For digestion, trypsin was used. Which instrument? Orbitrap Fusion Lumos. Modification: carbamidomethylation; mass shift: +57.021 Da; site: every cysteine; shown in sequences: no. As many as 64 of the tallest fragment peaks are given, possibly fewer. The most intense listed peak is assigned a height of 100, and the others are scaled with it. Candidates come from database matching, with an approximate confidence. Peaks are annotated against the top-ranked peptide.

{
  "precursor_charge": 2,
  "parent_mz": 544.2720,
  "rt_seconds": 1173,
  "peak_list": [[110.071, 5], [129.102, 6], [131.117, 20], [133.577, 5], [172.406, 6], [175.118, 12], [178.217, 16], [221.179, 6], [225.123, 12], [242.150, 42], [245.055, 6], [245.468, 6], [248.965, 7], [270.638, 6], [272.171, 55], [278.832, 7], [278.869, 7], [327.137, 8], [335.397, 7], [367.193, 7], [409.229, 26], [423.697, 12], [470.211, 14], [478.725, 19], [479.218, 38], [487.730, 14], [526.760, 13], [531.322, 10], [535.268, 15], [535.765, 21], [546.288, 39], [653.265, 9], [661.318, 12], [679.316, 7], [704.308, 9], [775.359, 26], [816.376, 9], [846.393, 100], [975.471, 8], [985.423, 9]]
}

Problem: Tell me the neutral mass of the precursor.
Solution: It is 1086.529 Da, since (m/z − 1.00728) × 2 gives that value.

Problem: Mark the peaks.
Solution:
175.118 y(1)
272.171 y(2)
409.229 y(3)
546.288 y(4)
661.318 y(5)
775.359 y(6)
846.393 y(7)
423.697 y(7)^2
487.730 y(8)^2
242.150 b(2)
679.316 b(6)
816.376 b(7)
478.725 y(8)-H2O^2
479.218 y(8)-NH3^2
225.123 b(2)-NH3
535.268 precursor-H2O^2
535.765 precursor-NH3^2
110.071 H immonium

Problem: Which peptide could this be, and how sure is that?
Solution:
#1 IQANDHHPR	very high, 99%